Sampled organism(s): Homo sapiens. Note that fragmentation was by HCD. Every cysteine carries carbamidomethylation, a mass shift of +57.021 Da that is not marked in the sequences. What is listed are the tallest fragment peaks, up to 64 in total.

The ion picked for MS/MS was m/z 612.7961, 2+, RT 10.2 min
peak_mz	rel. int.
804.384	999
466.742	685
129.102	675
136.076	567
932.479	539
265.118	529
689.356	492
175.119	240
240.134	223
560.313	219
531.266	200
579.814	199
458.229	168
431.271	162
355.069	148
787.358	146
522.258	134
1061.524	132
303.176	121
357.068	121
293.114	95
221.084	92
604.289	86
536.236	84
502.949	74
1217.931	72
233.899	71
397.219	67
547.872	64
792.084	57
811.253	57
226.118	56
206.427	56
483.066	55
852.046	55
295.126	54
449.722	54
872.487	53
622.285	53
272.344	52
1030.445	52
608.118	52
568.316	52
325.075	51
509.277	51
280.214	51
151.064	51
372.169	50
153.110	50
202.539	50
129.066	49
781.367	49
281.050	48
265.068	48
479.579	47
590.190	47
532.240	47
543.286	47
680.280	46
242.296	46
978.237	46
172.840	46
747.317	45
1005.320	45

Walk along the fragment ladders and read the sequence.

The precursor is at m/z 612.7961, its charge is 2+, and its neutral mass is 1223.578 Da.

Here is the y series, read from the C-terminus and starting from water plus a proton (19.018):
y1 175.119: +156.101 = R
y2 303.176: +128.057 = Q
y3 431.271: +128.095 = K
y4 560.313: +129.042 = E
y5 689.356: +129.043 = E
y6 804.384: +115.028 = D
y7 932.479: +128.095 = K
y8 1061.524: +129.045 = E
The whole peptide (MH+) lies 163.06 above the last y ion, matching Y

In the b series, reading runs from the N-terminus and begins at a proton (1.007):
b2 293.114: +292.107 = a gap that may be E + Y (this step gives no order)
b4 536.236: +243.122 = a gap that may be D + K, or R + S (this step gives no order)

We match the spectrum to YEKDEEKQR, calculated mass 1223.578 Da.

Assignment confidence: 0.99
Labelled peaks: 136.076 immonium Y, 175.119 y1, 265.118 a2, 293.114 b2, 303.176 y2, 431.271 y3, 458.229 y7-NH3++, 466.742 y7++, 522.258 y8-H2O++, 531.266 y8++, 536.236 b4, 543.286 y4-NH3, 560.313 y4, 604.289 p-NH3++, 689.356 y5, 787.358 y6-NH3, 804.384 y6, 932.479 y7, 1061.524 y8